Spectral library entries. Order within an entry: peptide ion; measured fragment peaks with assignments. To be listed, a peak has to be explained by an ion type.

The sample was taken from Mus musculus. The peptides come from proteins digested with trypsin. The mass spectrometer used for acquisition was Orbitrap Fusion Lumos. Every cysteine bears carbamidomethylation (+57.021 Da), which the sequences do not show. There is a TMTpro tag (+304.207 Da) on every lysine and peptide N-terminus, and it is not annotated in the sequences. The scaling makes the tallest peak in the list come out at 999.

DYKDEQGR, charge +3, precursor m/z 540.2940
112.087 133 immonium R-NH3
136.075 213 immonium Y
158.092 281 y1-NH3
175.119 724 y1
215.113 68 y2-NH3
232.140 129 y2
305.214 573 cleaved tag
360.199 326 y3
420.241 224 b1
471.231 139 y4-H2O
489.241 999 y4
508.305 64 b3 2+
565.820 129 b4 2+
587.242 75 y5-NH3
604.269 126 y5
630.340 60 b5 2+
How sure: 0.99

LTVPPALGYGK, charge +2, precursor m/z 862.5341
136.075 246 immonium Y
266.149 95 int. PPA
305.214 375 cleaved tag
390.303 291 a1
418.298 590 b1
451.319 360 y1
501.335 278 b2-H2O
508.341 188 y2
519.346 999 b2
590.419 220 a3
600.402 155 b3-H2O
618.414 336 b3
728.425 366 y4
841.508 213 y5
1009.597 334 y7
1106.650 628 y8
How sure: 0.99

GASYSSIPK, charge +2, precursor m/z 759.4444
136.075 69 immonium Y
305.214 222 cleaved tag
362.235 133 b1
405.277 65 a2
433.272 124 b2
451.319 232 y1
492.309 41 a3
520.304 157 b3
548.372 999 y2
655.372 99 a4
661.456 78 y3
665.360 44 b4-H2O
683.367 118 b4
742.400 35 a5
752.386 43 b5-H2O
770.399 224 b5
829.436 146 a6
835.518 41 y5
839.420 307 b6-H2O
857.431 427 b6
942.519 104 a7
952.504 130 b7-H2O
970.515 121 b7
How sure: 0.99

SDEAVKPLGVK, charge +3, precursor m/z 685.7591
305.214 540 cleaved tag
316.113 62 int. DEA
392.246 75 b1
451.319 472 y1
507.273 334 b2
550.387 178 y2
607.409 402 y3
619.864 334 b6 2+
636.315 363 b3
679.356 127 a4
707.352 661 b4
720.492 84 y4
753.444 79 b9 2+
778.426 102 a5
806.420 536 b5
817.545 999 y5
1249.854 56 y6
2055.257 116 prec
How sure: 0.99